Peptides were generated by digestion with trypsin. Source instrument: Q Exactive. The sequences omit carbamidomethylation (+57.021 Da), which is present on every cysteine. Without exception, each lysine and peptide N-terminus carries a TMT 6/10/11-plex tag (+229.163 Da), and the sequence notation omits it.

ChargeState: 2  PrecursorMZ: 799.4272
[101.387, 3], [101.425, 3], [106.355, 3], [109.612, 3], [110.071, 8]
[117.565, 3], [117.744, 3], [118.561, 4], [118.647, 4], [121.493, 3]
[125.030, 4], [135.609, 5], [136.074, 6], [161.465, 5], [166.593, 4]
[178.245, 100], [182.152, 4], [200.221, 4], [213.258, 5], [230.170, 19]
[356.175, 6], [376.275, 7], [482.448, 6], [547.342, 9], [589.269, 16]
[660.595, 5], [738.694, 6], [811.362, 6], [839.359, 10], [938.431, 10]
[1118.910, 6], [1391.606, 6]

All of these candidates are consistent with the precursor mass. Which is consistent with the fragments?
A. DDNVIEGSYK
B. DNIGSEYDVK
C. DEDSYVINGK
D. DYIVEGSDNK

DEDSYVINGK, labeled C.

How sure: 99%
Peak labels: 376.275 y1 | 547.342 y3 | 589.269 b3 | 839.359 b5 | 938.431 b6 | 811.362 a5 | 136.074 Y immonium | 230.170 intact tag